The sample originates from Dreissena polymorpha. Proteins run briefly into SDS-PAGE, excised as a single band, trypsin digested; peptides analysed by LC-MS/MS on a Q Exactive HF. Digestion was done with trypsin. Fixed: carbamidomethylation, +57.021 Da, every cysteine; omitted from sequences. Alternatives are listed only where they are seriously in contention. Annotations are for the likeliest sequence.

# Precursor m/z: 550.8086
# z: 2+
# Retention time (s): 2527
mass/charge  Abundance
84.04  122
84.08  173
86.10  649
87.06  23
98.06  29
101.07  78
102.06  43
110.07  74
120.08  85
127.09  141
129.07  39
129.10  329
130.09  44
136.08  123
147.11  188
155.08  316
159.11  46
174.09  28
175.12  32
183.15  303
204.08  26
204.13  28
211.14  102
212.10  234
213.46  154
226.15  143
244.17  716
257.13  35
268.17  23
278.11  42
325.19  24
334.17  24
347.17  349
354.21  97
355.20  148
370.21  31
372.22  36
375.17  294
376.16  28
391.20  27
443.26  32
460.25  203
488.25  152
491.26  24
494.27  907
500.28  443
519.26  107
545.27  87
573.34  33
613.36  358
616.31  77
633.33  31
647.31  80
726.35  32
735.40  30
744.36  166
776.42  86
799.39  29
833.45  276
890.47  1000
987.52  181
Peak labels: {"147.11": "y1 +K", "244.17": "y2 +P", "372.22": "y3 +Q", "443.26": "y4 +A", "500.28": "y5 +G", "613.36": "y6 +L", "776.42": "y7 +Y", "833.45": "y8 +G", "890.47": "y9 +G", "987.52": "y10 +P", "494.27": "y10 2+", "211.14": "b2 +LP", "268.17": "b3 +G", "325.19": "b4 +G", "488.25": "b5 +Y", "129.10": "y1-H2O", "130.09": "y1-NH3", "226.15": "y2-H2O", "354.21": "y3-H2O", "355.20": "y3-NH3", "183.15": "a2", "460.25": "a5", "127.09": "int. PG-CO", "129.07": "int. GA", "155.08": "int. PG", "212.10": "int. PGG", "257.13": "int. GAQ", "278.11": "int. GGY", "334.17": "int. GYL", "370.21": "int. LGAQ", "375.17": "int. PGGY", "391.20": "int. GGYL", "545.27": "int. PGGYLG", "84.04": "imm Q-NH3", "84.08": "imm K-NH3", "86.10": "imm L/I", "101.07": "imm Q", "136.08": "imm Y"}
Peptide call: LPGGYLGAQPK [99%]
Share of listed intensity explained: 84%
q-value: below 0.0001
Taxon: Dreissena polymorpha